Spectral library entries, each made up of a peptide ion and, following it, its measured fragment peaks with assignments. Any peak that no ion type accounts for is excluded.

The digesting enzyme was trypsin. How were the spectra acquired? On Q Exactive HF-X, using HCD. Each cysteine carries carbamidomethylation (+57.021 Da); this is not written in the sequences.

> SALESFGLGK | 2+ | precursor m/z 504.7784
102.057 42 imm(E) / 120.083 206 imm(F) /
129.104 202 y1-H2O / 130.088 64 y1-NH3 /
131.083 999 a2 / 143.120 70 GL-CO internal /
147.115 157 y1 / 157.136 133 AL-CO internal /
159.079 716 b2 / 171.115 42 GL internal /
185.131 64 AL internal / 186.126 43 y2-H2O /
204.137 211 y2 / 215.142 254 LE-CO internal /
243.137 248 LE internal / 244.169 39 a3 /
254.154 38 b3-H2O / 272.164 344 b3 /
292.133 73 SFG internal / 317.223 78 y3 /
374.246 181 y4 / 416.737 42 y8-H2O²⁺ /
421.175 33 ESFG internal / 425.742 83 y8²⁺ /
521.315 145 y5 / 608.350 690 y6 /
719.383 196 y7-H2O / 737.397 859 y7 /
850.481 520 y8
Confidence: 99%